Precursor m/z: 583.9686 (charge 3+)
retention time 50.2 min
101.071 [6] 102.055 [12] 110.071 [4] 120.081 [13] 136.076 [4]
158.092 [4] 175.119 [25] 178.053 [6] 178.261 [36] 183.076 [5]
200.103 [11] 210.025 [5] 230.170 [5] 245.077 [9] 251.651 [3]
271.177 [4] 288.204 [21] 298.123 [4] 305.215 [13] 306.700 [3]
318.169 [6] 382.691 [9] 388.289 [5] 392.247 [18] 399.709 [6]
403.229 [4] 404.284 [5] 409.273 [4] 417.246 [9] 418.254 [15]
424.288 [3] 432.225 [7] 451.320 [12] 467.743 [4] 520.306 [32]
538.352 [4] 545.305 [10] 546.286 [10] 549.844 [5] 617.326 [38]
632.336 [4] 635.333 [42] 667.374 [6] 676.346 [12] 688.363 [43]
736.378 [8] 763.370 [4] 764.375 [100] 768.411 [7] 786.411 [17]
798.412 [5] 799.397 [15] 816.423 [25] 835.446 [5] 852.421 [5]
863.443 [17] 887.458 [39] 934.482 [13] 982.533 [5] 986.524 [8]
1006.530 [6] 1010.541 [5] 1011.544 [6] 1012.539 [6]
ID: (+304.21)-SQDEVAQAAEELR
Match probability: 0.99
Mods: a TMTpro tag on the N-terminus | Elemental formula: C66[13C]7H121N19[15N]2O28 | Bonds covered: 12 of 12 | Protein match: Collagen alpha-6(VI) chain (Col6a6, Q8C6K9) | Protein positions: 1113-1125 | Protein's organism: Mus musculus | Residues the ladder does not order: none
Explained peaks:
immonium Q: 101.071
immonium E: 102.055
y1-NH3: 158.092
y1: 175.119
int. AQ: 200.103
int. DE: 245.077
y2-NH3: 271.177
y2: 288.204
cleaved tag: 305.215
b1: 392.247
y7-H2O 2+: 399.709
y3: 417.246
b2: 520.306
y4: 546.286
y5: 617.326
b3: 635.333
y6: 688.363
a4: 736.378
b4: 764.375
y7-H2O: 798.412
y7-NH3: 799.397
y7: 816.423
a5: 835.446
b5: 863.443
y8: 887.458
b6: 934.482
y9: 986.524

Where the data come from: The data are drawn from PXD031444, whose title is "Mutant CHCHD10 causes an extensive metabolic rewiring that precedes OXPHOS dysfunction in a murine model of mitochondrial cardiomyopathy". The sample comes from Mus musculus. The study asks how mutant CHCHD10 drives metabolic rewiring and the mitochondrial integrated stress response in the heart before bioenergetic failure. Heart tissue from CHCHD10 knock-in mutant mice and wild-type controls was profiled by proteomics. Recorded for this sample: material: heart. Enzyme: trypsin. Acquisition: HCD on Orbitrap Fusion Lumos.